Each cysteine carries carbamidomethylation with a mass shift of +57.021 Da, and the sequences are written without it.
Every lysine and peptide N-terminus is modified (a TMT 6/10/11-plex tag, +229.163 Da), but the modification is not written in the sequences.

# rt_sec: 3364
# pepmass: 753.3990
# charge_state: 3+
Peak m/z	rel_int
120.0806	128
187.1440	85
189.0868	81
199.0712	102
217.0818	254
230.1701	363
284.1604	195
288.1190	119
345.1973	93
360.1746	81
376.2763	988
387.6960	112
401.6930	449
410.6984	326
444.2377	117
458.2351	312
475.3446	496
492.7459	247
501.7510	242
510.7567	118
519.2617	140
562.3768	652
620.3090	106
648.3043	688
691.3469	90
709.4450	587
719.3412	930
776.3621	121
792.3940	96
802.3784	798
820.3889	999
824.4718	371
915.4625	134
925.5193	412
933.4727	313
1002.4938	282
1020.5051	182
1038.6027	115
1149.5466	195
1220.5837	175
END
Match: DSSEATLSEALTDFSVK (99%)
PTMs: only the fixed ones; Calculated mass: 2257.1731 Da; Precursor mass error: +0.9 ppm; Cleavages seen: 15 of 16; From protein: Plasma protease C1 inhibitor (Serping1, Q6P734); Protein positions: 141-157; Protein's organism: Rattus norvegicus; Observed mass: 2257.175 Da
Matched peaks: 376.2763 is y1+, 475.3446 is y2+, 562.3768 is y3+, 709.4450 is y4+, 824.4718 is y5+, 925.5193 is y6+, 1038.6027 is y7+, 345.1973 is b1+, 519.2617 is b3+, 648.3043 is b4+, 719.3412 is b5+, 820.3889 is b6+, 933.4727 is b7+, 1020.5051 is b8+, 1149.5466 is b9+, 1220.5837 is b10+, 802.3784 is b6-H2O+, 915.4625 is b7-H2O+, 1002.4938 is b8-H2O+, 620.3090 is a4+, 691.3469 is a5+, 792.3940 is a6+, 189.0868 is internal SE-CO, 199.0712 is internal SE-H2O, 217.0818 is internal SE, 288.1190 is internal SEA, 120.0806 is imm F, 230.1701 is intact tag

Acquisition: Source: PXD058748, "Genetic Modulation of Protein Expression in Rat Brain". The sample was taken from Rattus norvegicus. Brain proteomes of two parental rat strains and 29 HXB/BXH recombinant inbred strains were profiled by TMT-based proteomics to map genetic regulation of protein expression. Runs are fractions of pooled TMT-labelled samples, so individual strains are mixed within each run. Recorded for this sample: material: whole brain. Proteolysis: trypsin. The spectra come from Orbitrap Fusion, and fragmentation was by HCD.